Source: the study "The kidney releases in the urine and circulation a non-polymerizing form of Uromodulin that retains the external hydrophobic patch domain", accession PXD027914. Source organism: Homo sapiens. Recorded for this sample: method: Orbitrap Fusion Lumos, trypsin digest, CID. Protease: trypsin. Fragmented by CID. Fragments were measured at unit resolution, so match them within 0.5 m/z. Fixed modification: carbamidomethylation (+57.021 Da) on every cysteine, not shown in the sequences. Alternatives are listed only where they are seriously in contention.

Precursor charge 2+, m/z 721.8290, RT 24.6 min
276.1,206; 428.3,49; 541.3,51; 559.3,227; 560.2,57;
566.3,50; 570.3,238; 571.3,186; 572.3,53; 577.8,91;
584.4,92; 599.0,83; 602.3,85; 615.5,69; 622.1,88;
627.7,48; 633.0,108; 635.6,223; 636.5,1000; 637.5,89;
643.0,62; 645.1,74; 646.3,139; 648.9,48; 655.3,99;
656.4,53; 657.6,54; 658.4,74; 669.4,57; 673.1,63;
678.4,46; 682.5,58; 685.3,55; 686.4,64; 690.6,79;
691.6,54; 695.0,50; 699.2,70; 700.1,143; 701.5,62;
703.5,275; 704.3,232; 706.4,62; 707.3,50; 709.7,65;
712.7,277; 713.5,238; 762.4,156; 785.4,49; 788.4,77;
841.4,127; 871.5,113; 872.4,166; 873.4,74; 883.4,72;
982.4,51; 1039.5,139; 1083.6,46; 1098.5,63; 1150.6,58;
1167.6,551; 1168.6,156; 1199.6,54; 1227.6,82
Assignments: 276.1 y2 +PC; 541.3 y4 +HQ; 655.3 y5 +N; 841.4 y6 +W; 1098.5 y9 +GSI; 1227.6 y10 +E; 678.4 y11++ +K; 602.3 b6; 788.4 b7 +W; 1039.5 b9 +NH; 1167.6 b10 +Q; 633.0 b11++ +P; 584.4 b6-H2O; 1150.6 b10-NH3; 712.7 parent-H2O++; 656.4 y5 isotope; 1168.6 b10 isotope
Candidates, best first:
* SKEGSIWNHQPC | near certain
Elemental formula: C61H91N19O20S
Intensity explained: 29%
Bond coverage: 9 of 11
Protein: Vesicular integral-membrane protein VIP36 (LMAN2, Q12907)
Residues: 96-107
Observed mass: 1441.643 Da
Termini: one end was not made by the enzyme